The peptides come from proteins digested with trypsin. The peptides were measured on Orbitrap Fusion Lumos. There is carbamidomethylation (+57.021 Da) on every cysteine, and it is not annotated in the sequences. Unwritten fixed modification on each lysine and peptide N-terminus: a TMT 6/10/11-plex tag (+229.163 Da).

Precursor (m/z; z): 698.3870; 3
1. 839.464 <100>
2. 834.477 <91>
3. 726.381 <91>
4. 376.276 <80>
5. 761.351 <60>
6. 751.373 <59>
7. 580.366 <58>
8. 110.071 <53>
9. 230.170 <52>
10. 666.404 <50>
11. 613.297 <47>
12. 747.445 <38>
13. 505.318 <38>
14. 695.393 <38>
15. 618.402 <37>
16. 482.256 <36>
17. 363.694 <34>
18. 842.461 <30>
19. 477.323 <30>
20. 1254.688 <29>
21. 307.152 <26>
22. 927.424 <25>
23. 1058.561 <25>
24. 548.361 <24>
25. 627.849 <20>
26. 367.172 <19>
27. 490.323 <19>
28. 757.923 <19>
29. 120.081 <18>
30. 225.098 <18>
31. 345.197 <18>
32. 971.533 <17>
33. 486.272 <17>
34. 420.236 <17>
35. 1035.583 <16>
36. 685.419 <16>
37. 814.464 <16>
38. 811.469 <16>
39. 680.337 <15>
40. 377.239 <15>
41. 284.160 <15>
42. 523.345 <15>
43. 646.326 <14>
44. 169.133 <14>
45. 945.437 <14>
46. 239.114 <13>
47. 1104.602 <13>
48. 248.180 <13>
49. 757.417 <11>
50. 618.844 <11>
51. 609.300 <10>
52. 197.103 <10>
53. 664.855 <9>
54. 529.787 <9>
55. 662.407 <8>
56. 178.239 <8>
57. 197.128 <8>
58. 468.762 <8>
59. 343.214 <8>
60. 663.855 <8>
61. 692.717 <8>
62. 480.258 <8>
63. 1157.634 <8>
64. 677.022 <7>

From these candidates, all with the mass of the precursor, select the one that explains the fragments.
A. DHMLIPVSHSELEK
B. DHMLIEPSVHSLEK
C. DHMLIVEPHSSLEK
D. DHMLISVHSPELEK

A
Matching the b and y ions to the spectrum gives 22 for A, 13 for B, 13 for C and 14 for D.

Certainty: high
Peak identities: 376.28 y1, 505.32 y2, 618.40 y3, 747.45 y4, 834.48 y5, 971.53 y6, 486.27 y6++, 1058.56 y7, 529.79 y7++, 1157.63 y8, 1254.69 y9, 627.85 y9++, 345.20 b1, 482.26 b2, 613.30 b3, 307.15 b3++, 726.38 b4, 363.69 b4++, 839.46 b5, 420.24 b5++, 468.76 b6++, 1035.58 b7, 618.84 y9-H2O++, 1104.60 b8-H2O, 664.86 b10-H2O++, 811.47 a5, 692.72 prec-NH3+++, 169.13 int. PV-CO, 197.10 int. SH-CO, 197.13 int. PV, 225.10 int. SH, 284.16 int. PVS, 110.07 imm H, 230.17 intact tag